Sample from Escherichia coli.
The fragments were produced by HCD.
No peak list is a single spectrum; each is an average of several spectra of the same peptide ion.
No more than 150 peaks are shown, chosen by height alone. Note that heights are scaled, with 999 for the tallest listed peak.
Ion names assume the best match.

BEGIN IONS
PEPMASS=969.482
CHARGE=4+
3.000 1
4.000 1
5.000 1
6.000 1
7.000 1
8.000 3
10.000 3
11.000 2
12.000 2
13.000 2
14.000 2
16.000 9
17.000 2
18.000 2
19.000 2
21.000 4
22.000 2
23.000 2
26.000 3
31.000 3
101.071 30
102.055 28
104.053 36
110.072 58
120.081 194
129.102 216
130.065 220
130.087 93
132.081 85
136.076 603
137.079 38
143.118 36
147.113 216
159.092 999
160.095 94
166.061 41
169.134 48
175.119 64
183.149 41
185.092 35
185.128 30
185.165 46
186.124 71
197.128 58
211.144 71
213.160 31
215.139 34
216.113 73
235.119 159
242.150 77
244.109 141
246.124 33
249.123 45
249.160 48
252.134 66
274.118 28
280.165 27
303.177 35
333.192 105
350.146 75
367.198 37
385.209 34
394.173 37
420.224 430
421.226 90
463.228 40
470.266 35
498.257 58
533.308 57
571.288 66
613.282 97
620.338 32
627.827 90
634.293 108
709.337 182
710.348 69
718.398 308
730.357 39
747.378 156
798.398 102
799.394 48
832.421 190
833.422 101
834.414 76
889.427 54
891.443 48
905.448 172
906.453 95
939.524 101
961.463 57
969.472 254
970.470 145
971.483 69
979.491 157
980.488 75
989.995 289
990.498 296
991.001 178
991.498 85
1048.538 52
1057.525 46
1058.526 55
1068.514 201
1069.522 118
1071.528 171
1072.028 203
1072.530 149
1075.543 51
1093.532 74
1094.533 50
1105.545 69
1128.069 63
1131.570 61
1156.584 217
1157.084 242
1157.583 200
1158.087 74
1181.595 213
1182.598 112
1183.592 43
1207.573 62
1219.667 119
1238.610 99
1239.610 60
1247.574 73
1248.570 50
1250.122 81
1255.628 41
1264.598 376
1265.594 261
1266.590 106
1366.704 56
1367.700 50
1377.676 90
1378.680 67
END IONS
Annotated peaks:
y1 +K 147.113
y2 +W 333.192
y3 +S 420.224
y4 +I 533.308
y5 +S 620.338
y7 +DP 832.421
y8 +F 979.491
y9 +N 1093.532
y10 +N 1207.573
y11 +G 1264.598
y12 +L 1377.676
b2 +PH 235.119
b3 +D 350.146
b4 +L 463.228
b6 +GN 634.293
b7 +I 747.378
b8 +S 834.414
b9 +A 905.448
b10 +Y 1068.514
b11 +L 1181.595
b12 +G 1238.610
b13 +K 1366.704
b19²⁺ 989.995
b20²⁺ +Y 1071.528
b21²⁺ +I 1128.069
b22²⁺ +G 1156.584
y1-H2O 129.102
y1-NH3 130.087
y11-NH3 1247.574
b7-NH3 730.357
precursor⁴⁺ 969.472
int PS 185.092
int GK 186.124
int GW-CO 216.113
int GW 244.109
int SW-CO 246.124
int SW 274.118
int PSIS 385.209
int PTGLE 498.257
int PSISW 571.288
int PTGLED 613.282
imm. E 102.055
imm. H 110.072
imm. F 120.081
imm. Y 136.076
imm. W 159.092
imm. Y M+1 137.079
imm. W M+1 160.095
y3 M+1 421.226
y7 M+1 833.422
b9 M+1 906.453
y8 M+1 980.488
b19²⁺ M+1 990.498
b19²⁺ M+2 991.001
b19²⁺ M+3 991.498
b10 M+1 1069.522
b20²⁺ M+1 1072.028
b20²⁺ M+2 1072.530
y9 M+1 1094.533
b22²⁺ M+1 1157.084
b22²⁺ M+2 1157.583
b22²⁺ M+3 1158.087
b11 M+1 1182.598
b11 M+2 1183.592
b12 M+1 1239.610
y11-NH3 M+1 1248.570
y11 M+1 1265.594
y11 M+2 1266.590
b13 M+1 1367.700
y12 M+1 1378.680
Peptide call: PHDLGNISAYLGKPTGLEDYIGWLGNNFDPSISWK
Confidence: near certain
Calculated monoisotopic mass: 3873.9002 Da
Backbone bonds with an ion: 26 of 34
Order not fixed by the main ion series: P1-H2, G5-N6, P14-D19, D29-P30